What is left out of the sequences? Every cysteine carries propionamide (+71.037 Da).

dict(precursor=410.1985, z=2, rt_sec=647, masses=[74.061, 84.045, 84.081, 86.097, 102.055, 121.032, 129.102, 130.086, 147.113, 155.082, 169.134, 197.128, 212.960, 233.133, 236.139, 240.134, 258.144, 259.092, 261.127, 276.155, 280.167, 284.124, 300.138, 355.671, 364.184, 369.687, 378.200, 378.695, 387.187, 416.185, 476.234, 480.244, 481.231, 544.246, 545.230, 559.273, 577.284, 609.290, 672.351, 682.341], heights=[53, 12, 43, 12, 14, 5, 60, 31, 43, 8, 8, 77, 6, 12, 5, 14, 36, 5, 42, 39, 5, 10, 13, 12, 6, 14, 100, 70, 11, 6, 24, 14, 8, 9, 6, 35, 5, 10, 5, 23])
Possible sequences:
#1 M[Oxidation]LT[Dehydrated]AEEK (prob. 85%)
Elemental formula: C34H58N8O13S
Calculated mass: 818.3844 Da
Mass error: -2.4 ppm
Intensity explained: 71%
Bond coverage: 5 of 6
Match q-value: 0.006
From protein: Hemoglobin subunit beta (HBB, P02070)
Organism: Bos taurus
Assignments: imm E-H2O 84.05, imm K-NH3 84.08, imm L/I 86.10, imm E 102.06, y(1)-H2O 129.10, y(1)-NH3 130.09, y(1) 147.11, b(2)-CH4SO 197.13, a(2) 233.13, y(2)-H2O 258.14, b(2) 261.13, y(2) 276.16, b(3)-CH4SO 280.17, internal T[Dehydrated]AE 284.12, prec-CH4SO++ 378.20, y(3)-H2O 387.19, y(4) 476.23, b(5)-CH4SO 480.24, b(5) 544.25, y(5) 559.27, b(6)-CH4SO 609.29, y(6) 672.35

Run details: The sample is from Bos taurus. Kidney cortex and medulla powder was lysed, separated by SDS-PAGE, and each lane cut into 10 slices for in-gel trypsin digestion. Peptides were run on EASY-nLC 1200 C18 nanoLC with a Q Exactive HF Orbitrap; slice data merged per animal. Sample details: strain: German Holstein; material: kidney cortex and medulla; medium: total mixed ration, 15% crude protein. Proteolysis: trypsin. For these measurements the instrument was Q Exactive HF.